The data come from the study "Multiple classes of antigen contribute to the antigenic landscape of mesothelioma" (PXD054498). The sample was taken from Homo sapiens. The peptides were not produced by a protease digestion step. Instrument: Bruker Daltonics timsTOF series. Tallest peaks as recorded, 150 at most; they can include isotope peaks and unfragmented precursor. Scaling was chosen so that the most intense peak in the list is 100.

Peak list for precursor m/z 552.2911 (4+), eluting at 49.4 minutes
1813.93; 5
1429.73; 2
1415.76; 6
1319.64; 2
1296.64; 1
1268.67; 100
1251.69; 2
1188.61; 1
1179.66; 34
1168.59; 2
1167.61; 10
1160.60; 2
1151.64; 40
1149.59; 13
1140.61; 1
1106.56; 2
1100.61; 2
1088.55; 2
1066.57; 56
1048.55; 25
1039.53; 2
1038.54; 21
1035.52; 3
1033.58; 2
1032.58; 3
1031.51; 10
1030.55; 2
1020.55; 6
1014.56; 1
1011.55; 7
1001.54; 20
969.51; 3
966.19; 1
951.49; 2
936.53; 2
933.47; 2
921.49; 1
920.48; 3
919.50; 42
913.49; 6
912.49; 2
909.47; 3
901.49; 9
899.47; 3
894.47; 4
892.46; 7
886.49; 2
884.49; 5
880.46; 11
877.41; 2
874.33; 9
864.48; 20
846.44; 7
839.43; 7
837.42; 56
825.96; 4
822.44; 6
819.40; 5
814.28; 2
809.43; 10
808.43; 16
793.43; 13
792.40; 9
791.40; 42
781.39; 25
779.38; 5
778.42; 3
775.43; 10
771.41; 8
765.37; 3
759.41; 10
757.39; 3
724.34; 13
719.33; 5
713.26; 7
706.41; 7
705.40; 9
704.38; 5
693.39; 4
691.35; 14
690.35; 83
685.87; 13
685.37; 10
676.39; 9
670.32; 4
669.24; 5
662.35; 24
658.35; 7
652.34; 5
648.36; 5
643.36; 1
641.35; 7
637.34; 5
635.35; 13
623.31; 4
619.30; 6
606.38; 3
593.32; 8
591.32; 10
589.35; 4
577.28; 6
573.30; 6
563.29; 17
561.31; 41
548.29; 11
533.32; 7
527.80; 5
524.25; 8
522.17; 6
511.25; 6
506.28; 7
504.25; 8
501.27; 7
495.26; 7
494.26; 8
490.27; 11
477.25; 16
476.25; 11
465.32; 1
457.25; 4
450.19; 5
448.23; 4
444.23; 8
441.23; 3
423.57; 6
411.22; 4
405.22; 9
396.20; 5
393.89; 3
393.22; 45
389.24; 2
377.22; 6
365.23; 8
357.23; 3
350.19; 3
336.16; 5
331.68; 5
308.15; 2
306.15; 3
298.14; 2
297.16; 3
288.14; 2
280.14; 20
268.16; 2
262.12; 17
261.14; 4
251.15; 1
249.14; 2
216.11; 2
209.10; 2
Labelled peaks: 593.32 -> y5 | 297.16 -> y5 2+ | 793.43 -> y7 +SL | 864.48 -> y8 +A | 1001.54 -> y9 +H | 501.27 -> y9 2+ | 1100.61 -> y10 +V | 1268.67 -> y12 +PA | 423.57 -> y12 3+ | 685.37 -> y13 2+ +T | 457.25 -> y13 3+ | 506.28 -> y14 3+ +F | 1813.93 -> y17 +PAE | 280.14 -> b3 +AAH | 393.22 -> b4 +L | 490.27 -> b5 +P | 561.31 -> b6 +A | 690.35 -> b7 +E | 837.42 -> b8 +F | 1035.52 -> b10 +TP | 1106.56 -> b11 +A | 448.23 -> b13 3+ +VH | 775.43 -> y7-H2O | 1251.69 -> y12-NH3 | 262.12 -> b3-H2O | 819.40 -> b8-H2O | 1088.55 -> b11-H2O | 365.23 -> a4 | 662.35 -> a7 | 809.43 -> a8 | 268.16 -> internal PAV | 298.14 -> internal PAE | 405.22 -> internal PAVH | 411.22 -> internal LPAE | 476.25 -> internal PAVHA | 563.29 -> internal PAVHAS | 685.87 -> y13 2+ M+1 | 691.35 -> b7 M+1
Top candidate: AAHLPAEFTPAVHASLDKFLA
How sure: high, 99%
Elemental formula: C103H156N26O28
Theoretical neutral mass: 2205.1582 Da
Precursor error: -10.4 ppm
Explained intensity: 43%
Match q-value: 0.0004
From protein: Hemoglobin subunit alpha (HBA1, P69905)
Residues: 111-131
Measured neutral mass: 2205.135 Da
Order not shown by the fragments: A1-H3, S15-L16, D17-A21